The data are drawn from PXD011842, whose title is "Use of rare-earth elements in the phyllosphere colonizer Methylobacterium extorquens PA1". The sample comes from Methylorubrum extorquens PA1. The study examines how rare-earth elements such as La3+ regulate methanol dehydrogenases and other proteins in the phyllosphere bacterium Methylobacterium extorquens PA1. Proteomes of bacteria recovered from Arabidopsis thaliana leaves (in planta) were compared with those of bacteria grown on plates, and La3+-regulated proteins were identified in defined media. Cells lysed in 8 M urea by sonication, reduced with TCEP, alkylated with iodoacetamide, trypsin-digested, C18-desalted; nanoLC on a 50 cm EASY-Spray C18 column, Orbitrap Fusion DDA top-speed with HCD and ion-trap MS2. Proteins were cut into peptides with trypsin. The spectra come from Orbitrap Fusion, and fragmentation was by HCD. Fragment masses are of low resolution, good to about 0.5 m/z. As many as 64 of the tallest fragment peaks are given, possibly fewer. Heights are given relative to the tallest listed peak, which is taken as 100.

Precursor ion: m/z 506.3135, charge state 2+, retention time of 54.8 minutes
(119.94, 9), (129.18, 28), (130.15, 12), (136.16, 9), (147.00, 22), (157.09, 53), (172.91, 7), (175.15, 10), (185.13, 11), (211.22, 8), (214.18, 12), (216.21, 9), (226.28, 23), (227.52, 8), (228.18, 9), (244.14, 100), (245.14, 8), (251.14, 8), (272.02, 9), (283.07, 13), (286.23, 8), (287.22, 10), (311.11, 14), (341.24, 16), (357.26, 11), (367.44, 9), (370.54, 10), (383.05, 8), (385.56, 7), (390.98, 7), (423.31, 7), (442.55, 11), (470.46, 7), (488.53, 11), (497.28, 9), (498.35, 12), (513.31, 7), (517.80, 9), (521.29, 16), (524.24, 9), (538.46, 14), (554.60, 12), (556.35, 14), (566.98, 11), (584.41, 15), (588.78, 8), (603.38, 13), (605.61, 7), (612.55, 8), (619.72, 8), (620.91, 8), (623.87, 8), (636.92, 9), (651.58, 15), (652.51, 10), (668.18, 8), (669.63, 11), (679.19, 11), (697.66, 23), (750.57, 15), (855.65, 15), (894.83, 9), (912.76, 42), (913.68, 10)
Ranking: {"VGGTINLIPK": "99%"}
Precursor mass error: +0.0 ppm
Bond coverage: 9 of 9
Observed mass: 1010.612 Da
Order not fixed by the main ion series: none
Interpreted peaks:
(119.94, 9) unknown, (129.18, 28) a2 or y1-H2O, (130.15, 12) unknown, (136.16, 9) unknown, (147.00, 22) y1, (157.09, 53) b2, (172.91, 7) unknown, (175.15, 10) unknown, (185.13, 11) unknown, (211.22, 8) unknown, (214.18, 12) b3, (216.21, 9) unknown, (226.28, 23) y2-H2O, (227.52, 8) unknown, (228.18, 9) unknown, (244.14, 100) y2, (245.14, 8) unknown, (251.14, 8) unknown, (272.02, 9) unknown, (283.07, 13) unknown, (286.23, 8) unknown, (287.22, 10) a4, (311.11, 14) unknown, (341.24, 16) unknown, (357.26, 11) y3, (367.44, 9) unknown, (370.54, 10) unknown, (383.05, 8) unknown, (385.56, 7) unknown, (390.98, 7) y7-H2O²⁺, (423.31, 7) unknown, (442.55, 11) unknown, (470.46, 7) y4, (488.53, 11) unknown, (497.28, 9) parent-H2O²⁺, (498.35, 12) unknown, (513.31, 7) unknown, (517.80, 9) unknown, (521.29, 16) unknown, (524.24, 9) b6-H2O, (538.46, 14) unknown, (554.60, 12) unknown, (556.35, 14) unknown, (566.98, 11) unknown, (584.41, 15) y5, (588.78, 8) unknown, (603.38, 13) unknown, (605.61, 7) unknown, (612.55, 8) unknown, (619.72, 8) unknown, (620.91, 8) unknown, (623.87, 8) unknown, (636.92, 9) unknown, (651.58, 15) unknown, (652.51, 10) unknown, (668.18, 8) unknown, (669.63, 11) unknown, (679.19, 11) unknown, (697.66, 23) y6, (750.57, 15) b8-H2O, (855.65, 15) y8, (894.83, 9) unknown, (912.76, 42) y9, (913.68, 10) y9+i